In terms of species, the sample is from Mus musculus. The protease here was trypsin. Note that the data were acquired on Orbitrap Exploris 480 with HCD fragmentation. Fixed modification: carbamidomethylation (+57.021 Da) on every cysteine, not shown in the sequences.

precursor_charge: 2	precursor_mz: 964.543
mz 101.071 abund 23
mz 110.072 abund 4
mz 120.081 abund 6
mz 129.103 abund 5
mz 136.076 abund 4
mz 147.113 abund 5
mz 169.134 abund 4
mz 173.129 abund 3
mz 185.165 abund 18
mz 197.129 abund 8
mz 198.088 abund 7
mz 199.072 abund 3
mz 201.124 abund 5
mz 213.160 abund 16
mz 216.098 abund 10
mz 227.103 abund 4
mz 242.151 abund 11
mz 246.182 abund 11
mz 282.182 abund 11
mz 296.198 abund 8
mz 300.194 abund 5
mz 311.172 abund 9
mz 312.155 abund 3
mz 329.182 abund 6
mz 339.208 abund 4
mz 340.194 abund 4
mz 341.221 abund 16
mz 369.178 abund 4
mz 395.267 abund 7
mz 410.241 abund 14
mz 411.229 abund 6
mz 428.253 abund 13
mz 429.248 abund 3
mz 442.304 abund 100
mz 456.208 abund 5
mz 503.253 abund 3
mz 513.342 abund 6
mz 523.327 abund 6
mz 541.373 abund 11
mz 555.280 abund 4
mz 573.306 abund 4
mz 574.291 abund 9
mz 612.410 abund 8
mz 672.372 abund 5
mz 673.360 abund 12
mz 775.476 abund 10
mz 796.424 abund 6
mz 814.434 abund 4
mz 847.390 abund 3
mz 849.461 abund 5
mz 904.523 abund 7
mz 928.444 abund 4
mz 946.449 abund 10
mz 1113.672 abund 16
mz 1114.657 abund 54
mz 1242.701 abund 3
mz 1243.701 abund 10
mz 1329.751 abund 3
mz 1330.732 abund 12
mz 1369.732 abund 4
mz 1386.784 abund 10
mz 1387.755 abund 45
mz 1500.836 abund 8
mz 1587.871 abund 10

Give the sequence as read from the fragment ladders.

With a charge of 2+, the precursor at m/z 964.543 amounts to 1927.071 Da as a neutral molecule.

For the y series, read from the C-terminus and start from water plus a proton (19.018):
y1 147.113: +128.095 = K
y2 246.182: +99.069 = V
y4 442.304: +196.122 = tentatively P + V, order unknown
y5 541.373: +99.069 = V
y6 612.410: +71.037 = A
y7 775.476: +163.066 = Y
y8 904.523: +129.047 = maybe E
y10 1114.657: +210.134 = tentatively L/I + P, order unknown
y11 1243.701: +129.044 = E
y12 1330.732: +87.031 = S
y13 1387.755: +57.023 = G
y14 1500.836: +113.081 = L/I
y15 1587.871: +87.035 = S
Last y ion to whole peptide (MH+): 340.21 = a stretch that the mass alone does not identify

b series, N-terminal residue first, counted from a proton (1.007):
b2 213.160: +212.153 = tentatively L/I + V, order unknown
b3 341.221: +128.061 = Q
b4 428.253: +87.032 = S
b? 814.434: +386.181 = a stretch that the mass alone does not identify

So far the sequence reads [212.153 Da]QSLGSE[210.134 Da][129.047 Da]YAV[196.122 Da]VK, with masses in place of the unread parts. Each L may be isoleucine.

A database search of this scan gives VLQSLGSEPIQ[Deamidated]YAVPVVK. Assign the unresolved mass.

212.153 = VL (calculated 212.152)
210.134 = PI (calculated 210.137)
129.047 = Q[Deamidated] (calculated 129.043)
196.122 = PV (calculated 196.121)
Calculated mass 1927.067 Da; observed 1927.071 Da.

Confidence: 0.99
Peak labels: {"immonium Q": 101.07, "y1-H2O": 129.10, "immonium Y": 136.08, "y1": 147.11, "int. VP-CO": 169.13, "int. SL-CO": 173.13, "a2": 185.17, "int. VP": 197.13, "int. QS-H2O": 198.09, "int. SL": 201.12, "b2": 213.16, "int. QS": 216.10, "int. EP": 227.10, "int. LQ": 242.15, "y2": 246.18, "int. VPV": 296.20, "int. LQS-H2O": 311.17, "int. LQS": 329.18, "b3": 341.22, "int. VPVV": 395.27, "b4-H2O": 410.24, "b4-NH3": 411.23, "b4": 428.25, "y4": 442.30, "int. PIQ[Deamidated]Y": 503.25, "b5-H2O": 523.33, "y5": 541.37, "int. PIQ[Deamidated]YA": 574.29, "y6": 612.41, "int. PIQ[Deamidated]YAV": 673.36, "y7": 775.48, "b8-H2O": 796.42, "b8": 814.43, "y16-H2O^2": 849.46, "y8": 904.52, "y10": 1114.66, "y11": 1243.70, "y12": 1330.73, "y13-H2O": 1369.73, "y13": 1387.76, "y14": 1500.84, "y15": 1587.87}